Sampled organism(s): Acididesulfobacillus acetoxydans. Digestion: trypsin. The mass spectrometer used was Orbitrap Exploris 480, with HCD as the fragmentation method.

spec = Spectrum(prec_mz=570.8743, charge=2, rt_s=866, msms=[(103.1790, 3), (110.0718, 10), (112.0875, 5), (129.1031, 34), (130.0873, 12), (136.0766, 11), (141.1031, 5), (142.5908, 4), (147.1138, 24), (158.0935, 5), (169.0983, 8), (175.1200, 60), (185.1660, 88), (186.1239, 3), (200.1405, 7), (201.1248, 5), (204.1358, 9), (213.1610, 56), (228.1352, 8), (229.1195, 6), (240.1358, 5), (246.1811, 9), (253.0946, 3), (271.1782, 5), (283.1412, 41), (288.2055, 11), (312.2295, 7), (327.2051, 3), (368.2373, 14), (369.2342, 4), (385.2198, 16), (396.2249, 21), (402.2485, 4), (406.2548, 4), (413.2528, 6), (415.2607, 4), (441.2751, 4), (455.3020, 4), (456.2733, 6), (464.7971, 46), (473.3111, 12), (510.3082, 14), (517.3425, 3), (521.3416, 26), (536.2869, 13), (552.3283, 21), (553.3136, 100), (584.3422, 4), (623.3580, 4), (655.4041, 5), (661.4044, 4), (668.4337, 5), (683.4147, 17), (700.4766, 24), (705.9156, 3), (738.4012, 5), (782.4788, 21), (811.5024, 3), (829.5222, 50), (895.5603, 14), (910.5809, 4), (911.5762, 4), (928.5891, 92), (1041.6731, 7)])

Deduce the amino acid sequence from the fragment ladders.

Taking the precursor at m/z 570.8743 with its charge of 2+, we get a neutral mass of 1139.734 Da.

y fragments, read from the C-terminus, starting with one water and one proton (19.018):
y1 147.1138: +128.0960 = K
y2 246.1811: +99.0673 = V
y4 473.3111: +227.1300 = perhaps A + R, or L/I + N, or Q + V (order unknown)
y6 700.4766: +227.1655 = perhaps K + V (order unknown)
y7 829.5222: +129.0456 = E
y8 928.5891: +99.0669 = V
y9 1041.6731: +113.0840 = L/I
Delta (MH+ - last y): 99.07 = V

The b series goes from the N-terminus, and its starting value is a proton (1.007):
b2 213.1610: +212.1537 = perhaps L/I + V (order unknown)
b3 312.2295: +99.0685 = V
b4 441.2751: +129.0456 = E
b6 668.4337: +227.1586 = perhaps K + V (order unknown)
b7 782.4788: +114.0451 = N
b8 895.5603: +113.0815 = L/I
From the last b ion to the whole peptide (MH+, less water): 227.17 = perhaps K + V (order unknown)

What the steps support is VLVE<227.1586>NLVK; they leave the rest open. Mass does not tell L from I, so L stands for either.

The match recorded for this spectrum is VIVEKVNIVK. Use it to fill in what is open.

227.1586 Da is KV, whose residues add up to 227.163.
Total: 1139.728 Da calculated, 1139.734 Da from the precursor.

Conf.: confident
Ion assignments: y1-H2O 129.1031 | y1-NH3 130.0873 | y1 147.1138 | a2 185.1660 | internal NI-CO 200.1405 | internal VE-CO 201.1248 | b2 213.1610 | internal NI 228.1352 | internal VE 229.1195 | y2 246.1811 | b3 312.2295 | internal VNI 327.2051 | y7-H2O^2+ 406.2548 | y7^2+ 415.2607 | b4 441.2751 | y4-H2O 455.3020 | y8^2+ 464.7971 | y4 473.3111 | y9^2+ 521.3416 | b6 668.4337 | y6 700.4766 | b7 782.4788 | y7-H2O 811.5024 | y7 829.5222 | b8 895.5603 | y8-H2O 910.5809 | y8 928.5891 | y9 1041.6731